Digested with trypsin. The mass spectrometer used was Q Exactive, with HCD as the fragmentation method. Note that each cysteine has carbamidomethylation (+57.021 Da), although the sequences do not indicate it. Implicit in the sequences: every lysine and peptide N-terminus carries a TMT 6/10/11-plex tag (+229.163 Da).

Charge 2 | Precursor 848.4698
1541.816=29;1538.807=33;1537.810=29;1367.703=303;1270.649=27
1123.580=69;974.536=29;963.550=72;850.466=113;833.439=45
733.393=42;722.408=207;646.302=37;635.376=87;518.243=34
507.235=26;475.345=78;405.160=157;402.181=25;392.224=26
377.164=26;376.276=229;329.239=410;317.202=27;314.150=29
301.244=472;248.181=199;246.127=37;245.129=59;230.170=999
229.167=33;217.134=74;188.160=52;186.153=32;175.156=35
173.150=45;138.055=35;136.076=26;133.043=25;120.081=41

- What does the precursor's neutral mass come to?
  With 1.00728 as the proton mass, (m/z − 1.00728) × 2 = 1694.925 Da.

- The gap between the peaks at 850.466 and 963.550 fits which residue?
  A residue mass of 113.084, that of leucine or isoleucine (L/I), matches the observed gap of 113.084.

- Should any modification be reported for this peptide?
  No, none.

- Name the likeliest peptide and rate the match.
    VPFCLQSCVK (99%)

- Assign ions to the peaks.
  120.081 immonium F
133.043 immonium C(cam)
217.134 PF-CO internal
230.170 tag ion
245.129 PF internal
301.244 a1
329.239 b1
376.276 y1
402.181 CLQ internal
405.160 PFC internal
475.345 y2
518.243 PFCL internal
635.376 y3
646.302 PFCLQ internal
722.408 y4
733.393 b4
833.439 y5-NH3
850.466 y5
963.550 y6
974.536 b6
1123.580 y7
1270.649 y8
1367.703 y9

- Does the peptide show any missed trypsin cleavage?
  None were missed.

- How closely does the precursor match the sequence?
  The theoretical m/z is 848.4700, which gives an error of -0.2 ppm.